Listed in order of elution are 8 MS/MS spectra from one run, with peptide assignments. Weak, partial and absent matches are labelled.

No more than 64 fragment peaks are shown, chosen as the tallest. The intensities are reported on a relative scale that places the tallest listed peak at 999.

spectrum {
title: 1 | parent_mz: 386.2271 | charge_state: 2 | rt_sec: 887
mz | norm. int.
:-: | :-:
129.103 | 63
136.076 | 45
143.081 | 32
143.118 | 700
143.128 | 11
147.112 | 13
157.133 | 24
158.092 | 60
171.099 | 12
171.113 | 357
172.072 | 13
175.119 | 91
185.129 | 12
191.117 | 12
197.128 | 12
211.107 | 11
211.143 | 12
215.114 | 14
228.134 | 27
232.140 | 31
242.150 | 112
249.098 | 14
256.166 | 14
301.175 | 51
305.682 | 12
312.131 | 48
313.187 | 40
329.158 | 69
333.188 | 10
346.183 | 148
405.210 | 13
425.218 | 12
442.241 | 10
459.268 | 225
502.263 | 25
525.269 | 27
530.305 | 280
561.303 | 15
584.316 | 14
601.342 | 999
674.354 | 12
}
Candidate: AVAAINGR (almost certain, 99%)
Mods: none; Elemental formula: C32H58N12O10; Order not fixed by the main ion series: A1-V2
Peak identities: {"y1": 175.119, "y2": 232.140, "y3": 346.183, "y4": 459.268, "y5": 530.305, "y6": 601.342, "y6^2": 301.175, "b2": 171.113, "b3": 242.150, "b4": 313.187, "y1-NH3": 158.092, "y2-NH3": 215.114, "y3-NH3": 329.158, "y4-NH3": 442.241, "y6-NH3": 584.316, "a2": 143.118, "internal-AA": 143.081, "internal-AI-CO": 157.133, "internal-NG": 172.072, "internal-AI": 185.129, "internal-IN": 228.134, "internal-AAI": 256.166}

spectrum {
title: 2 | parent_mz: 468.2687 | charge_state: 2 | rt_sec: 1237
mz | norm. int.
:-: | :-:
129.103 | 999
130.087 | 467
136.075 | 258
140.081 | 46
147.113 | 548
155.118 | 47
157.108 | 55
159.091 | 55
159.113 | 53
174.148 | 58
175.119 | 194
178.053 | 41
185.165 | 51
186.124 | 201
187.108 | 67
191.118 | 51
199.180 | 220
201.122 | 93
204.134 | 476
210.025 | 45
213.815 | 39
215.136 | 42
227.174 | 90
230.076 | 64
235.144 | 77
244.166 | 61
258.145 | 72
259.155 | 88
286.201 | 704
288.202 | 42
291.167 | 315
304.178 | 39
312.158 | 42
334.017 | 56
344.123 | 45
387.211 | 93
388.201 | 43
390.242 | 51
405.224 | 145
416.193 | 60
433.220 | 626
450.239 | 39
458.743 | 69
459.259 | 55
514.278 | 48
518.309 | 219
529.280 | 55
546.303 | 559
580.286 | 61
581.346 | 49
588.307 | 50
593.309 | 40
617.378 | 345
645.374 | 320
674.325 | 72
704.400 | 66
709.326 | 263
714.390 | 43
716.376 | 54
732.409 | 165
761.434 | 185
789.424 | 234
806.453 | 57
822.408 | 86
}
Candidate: RFEIVSGK (almost certain, 99%)
Mods: none; Elemental formula: C42H70N12O12; Order not fixed by the main ion series: R1-F2
Peak identities: {"y1": 147.113, "y2": 204.134, "y3": 291.167, "b2": 304.178, "b3": 433.220, "b4": 546.303, "b5": 645.374, "b6": 732.409, "b7": 789.424, "y1-H2O": 129.103, "y1-NH3": 130.087, "y2-H2O": 186.124, "y2-NH3": 187.108, "b3-NH3": 416.193, "b4-NH3": 529.280, "b6-H2O": 714.390, "a3": 405.224, "a4": 518.309, "a5": 617.378, "a7": 761.434, "prec-H2O^2": 459.259}

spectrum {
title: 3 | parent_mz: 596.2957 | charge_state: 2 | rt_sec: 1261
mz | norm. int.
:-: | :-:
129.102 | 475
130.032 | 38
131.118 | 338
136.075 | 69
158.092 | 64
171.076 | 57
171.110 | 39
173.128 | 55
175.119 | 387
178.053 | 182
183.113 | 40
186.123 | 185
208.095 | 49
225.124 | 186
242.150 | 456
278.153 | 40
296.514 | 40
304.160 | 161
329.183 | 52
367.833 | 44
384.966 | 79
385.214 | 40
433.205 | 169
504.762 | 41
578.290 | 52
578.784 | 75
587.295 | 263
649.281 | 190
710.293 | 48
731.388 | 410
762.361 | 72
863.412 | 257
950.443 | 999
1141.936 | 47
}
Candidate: LQSTLTDEER (almost certain, 99%)
Mods: none; Elemental formula: C48H82N14O21; Order not fixed by the main ion series: L1-Q2, T6-D7
Peak identities: {"y1": 175.119, "y2": 304.160, "y3": 433.205, "y5": 649.281, "y6": 762.361, "y7": 863.412, "y8": 950.443, "b2": 242.150, "b3": 329.183, "y1-NH3": 158.092, "b2-NH3": 225.124, "prec-H2O^2": 587.295}

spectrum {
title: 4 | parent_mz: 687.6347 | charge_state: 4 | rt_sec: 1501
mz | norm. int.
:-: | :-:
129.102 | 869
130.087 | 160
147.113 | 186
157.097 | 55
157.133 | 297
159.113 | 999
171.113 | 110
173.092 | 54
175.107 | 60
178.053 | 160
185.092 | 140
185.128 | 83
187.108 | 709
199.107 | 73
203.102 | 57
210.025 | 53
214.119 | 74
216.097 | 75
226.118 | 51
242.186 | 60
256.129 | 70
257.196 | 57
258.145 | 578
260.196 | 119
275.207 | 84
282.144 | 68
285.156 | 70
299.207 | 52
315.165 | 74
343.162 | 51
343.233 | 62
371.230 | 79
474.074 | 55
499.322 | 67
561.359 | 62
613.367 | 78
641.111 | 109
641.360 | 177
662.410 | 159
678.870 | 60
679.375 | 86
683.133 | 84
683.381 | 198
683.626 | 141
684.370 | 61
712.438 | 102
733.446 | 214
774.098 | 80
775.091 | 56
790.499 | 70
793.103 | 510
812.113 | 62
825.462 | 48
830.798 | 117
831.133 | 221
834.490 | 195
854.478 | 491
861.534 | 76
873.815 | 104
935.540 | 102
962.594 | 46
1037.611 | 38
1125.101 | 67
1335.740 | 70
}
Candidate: not identified

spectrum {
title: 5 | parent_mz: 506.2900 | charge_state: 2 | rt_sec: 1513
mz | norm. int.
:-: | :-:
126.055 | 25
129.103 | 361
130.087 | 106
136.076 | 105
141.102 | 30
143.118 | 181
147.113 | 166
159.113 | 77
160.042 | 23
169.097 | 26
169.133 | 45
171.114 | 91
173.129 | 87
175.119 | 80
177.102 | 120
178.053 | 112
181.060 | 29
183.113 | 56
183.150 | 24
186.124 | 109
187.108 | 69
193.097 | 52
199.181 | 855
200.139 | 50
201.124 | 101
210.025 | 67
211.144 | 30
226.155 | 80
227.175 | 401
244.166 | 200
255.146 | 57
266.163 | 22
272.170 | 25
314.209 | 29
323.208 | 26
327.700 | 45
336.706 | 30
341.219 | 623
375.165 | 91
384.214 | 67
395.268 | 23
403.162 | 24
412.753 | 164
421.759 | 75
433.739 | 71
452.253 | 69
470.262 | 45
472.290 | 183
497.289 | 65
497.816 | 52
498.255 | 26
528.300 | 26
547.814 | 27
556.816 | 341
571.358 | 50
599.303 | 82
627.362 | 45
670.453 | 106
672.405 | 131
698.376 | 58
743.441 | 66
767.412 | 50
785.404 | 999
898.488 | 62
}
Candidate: IISVEEPPK (almost certain, 99%)
Mods: none; Elemental formula: C46H78N10O15; Order not fixed by the main ion series: none
Peak identities: {"y1": 147.113, "y2": 244.166, "y3": 341.219, "y4": 470.262, "y5": 599.303, "y6": 698.376, "y7": 785.404, "y8": 898.488, "b2": 227.175, "b3": 314.209, "y1-H2O": 129.103, "y1-NH3": 130.087, "y2-H2O": 226.155, "y3-H2O": 323.208, "y4-H2O": 452.253, "b4-H2O": 395.268, "a2": 199.181, "prec-H2O^2": 497.289, "internal-SV-CO": 159.113, "internal-SV-H2O": 169.097, "internal-IS-CO": 173.129, "internal-IS-H2O": 183.113, "internal-SV": 187.108, "internal-IS": 201.124}

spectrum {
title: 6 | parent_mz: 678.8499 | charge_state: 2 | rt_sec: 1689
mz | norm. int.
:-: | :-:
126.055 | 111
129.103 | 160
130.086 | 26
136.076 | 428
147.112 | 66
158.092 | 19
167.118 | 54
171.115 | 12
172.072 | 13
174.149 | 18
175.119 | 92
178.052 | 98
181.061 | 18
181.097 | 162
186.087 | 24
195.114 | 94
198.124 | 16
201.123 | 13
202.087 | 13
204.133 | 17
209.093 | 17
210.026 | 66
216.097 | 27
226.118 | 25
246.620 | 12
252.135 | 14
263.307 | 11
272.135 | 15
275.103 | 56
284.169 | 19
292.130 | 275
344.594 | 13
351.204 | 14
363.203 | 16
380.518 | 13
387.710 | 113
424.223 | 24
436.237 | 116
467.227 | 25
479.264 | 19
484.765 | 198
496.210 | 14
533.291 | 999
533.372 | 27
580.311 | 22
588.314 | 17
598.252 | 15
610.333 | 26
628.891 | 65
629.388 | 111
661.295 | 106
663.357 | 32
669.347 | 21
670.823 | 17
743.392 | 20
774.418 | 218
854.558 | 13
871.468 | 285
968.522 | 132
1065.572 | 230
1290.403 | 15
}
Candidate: YQPPPPPTQFGK (almost certain, 99%)
Mods: none; Elemental formula: C65H93N15O17; Order not fixed by the main ion series: Y1-Q2
Peak identities: {"y1": 147.112, "y2": 204.133, "y3": 351.204, "y4": 479.264, "y5": 580.311, "y7": 774.418, "y7^2": 387.710, "y8": 871.468, "y8^2": 436.237, "y9": 968.522, "y9^2": 484.765, "y10": 1065.572, "y10^2": 533.291, "b2": 292.130, "y1-H2O": 129.103, "y1-NH3": 130.086, "y11-H2O^2": 588.314, "b2-NH3": 275.103, "internal-PP-CO": 167.118, "internal-PP": 195.114, "internal-QP-CO": 198.124, "internal-QP": 226.118, "internal-PPTQ": 424.223, "Imm-Y": 136.076}

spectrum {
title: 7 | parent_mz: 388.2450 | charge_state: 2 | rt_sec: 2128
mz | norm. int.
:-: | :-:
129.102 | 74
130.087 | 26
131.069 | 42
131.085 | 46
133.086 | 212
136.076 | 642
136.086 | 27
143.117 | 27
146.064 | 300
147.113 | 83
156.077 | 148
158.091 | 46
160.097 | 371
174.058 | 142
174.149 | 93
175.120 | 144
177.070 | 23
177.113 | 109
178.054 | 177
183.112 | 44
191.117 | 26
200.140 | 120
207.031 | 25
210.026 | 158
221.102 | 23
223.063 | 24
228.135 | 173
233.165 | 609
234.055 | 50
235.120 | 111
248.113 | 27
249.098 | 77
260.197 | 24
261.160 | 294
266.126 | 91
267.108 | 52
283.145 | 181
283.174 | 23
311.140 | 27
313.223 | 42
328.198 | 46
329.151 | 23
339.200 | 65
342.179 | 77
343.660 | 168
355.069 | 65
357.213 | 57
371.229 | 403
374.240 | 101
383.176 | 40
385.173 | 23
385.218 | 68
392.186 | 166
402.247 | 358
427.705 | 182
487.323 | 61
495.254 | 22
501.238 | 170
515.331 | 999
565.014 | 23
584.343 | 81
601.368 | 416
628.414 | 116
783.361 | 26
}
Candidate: FLLGGIR (highly likely, 90%)
Mods: none; Elemental formula: C37H62N10O8; Order not fixed by the main ion series: G4-I6
Peak identities: {"y1": 175.120, "y4": 402.247, "y5": 515.331, "y6": 628.414, "b2": 261.160, "b3": 374.240, "b6": 601.368, "y1-NH3": 158.091, "y3-NH3": 328.198, "y4-NH3": 385.218, "a2": 233.165, "internal-LGG": 228.135}

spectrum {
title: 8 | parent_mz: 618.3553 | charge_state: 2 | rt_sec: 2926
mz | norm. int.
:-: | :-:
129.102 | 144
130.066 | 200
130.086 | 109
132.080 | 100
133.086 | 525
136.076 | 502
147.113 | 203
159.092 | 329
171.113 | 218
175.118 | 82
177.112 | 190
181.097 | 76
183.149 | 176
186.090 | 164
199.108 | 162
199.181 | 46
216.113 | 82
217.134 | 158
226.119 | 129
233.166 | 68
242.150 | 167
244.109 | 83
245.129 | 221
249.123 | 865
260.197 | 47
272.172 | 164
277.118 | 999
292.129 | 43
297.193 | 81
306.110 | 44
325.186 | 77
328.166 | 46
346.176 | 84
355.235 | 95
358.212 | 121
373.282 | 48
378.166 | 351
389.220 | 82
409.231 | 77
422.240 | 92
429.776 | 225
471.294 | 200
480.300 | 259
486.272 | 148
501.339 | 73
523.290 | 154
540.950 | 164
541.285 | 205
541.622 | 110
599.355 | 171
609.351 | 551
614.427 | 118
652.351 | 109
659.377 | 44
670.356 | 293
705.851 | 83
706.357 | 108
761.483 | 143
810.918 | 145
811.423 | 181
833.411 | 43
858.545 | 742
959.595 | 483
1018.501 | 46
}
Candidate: FETPFIQLIK (almost certain, 99%)
Mods: none; Elemental formula: C61H94N12O15; Order not fixed by the main ion series: F1-E2, P4-F5
Peak identities: {"y1": 147.113, "y2": 260.197, "y3": 373.282, "y4": 501.339, "y5": 614.427, "y7": 858.545, "y7^2": 429.776, "y8": 959.595, "y8^2": 480.300, "b2": 277.118, "b3": 378.166, "y1-H2O": 129.102, "y1-NH3": 130.086, "y8-H2O^2": 471.294, "a2": 249.123, "prec-H2O^2": 609.351, "internal-TP-CO": 171.113, "internal-TP-H2O": 181.097, "internal-TP": 199.108, "internal-PF-CO": 217.134, "internal-IQ": 242.150, "internal-PF": 245.129, "internal-TPF-H2O": 328.166, "internal-TPF": 346.176, "internal-IQL": 355.235, "internal-PFI": 358.212, "internal-FIQ": 389.220, "internal-PFIQ": 486.272, "internal-PFIQL": 599.355}

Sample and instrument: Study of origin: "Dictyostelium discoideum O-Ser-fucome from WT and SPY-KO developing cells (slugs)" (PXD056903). The origin of the sample is Dictyostelium discoideum. Proteolysis: trypsin. The fragmentation method was HCD, and the measurements were made on Q Exactive Plus.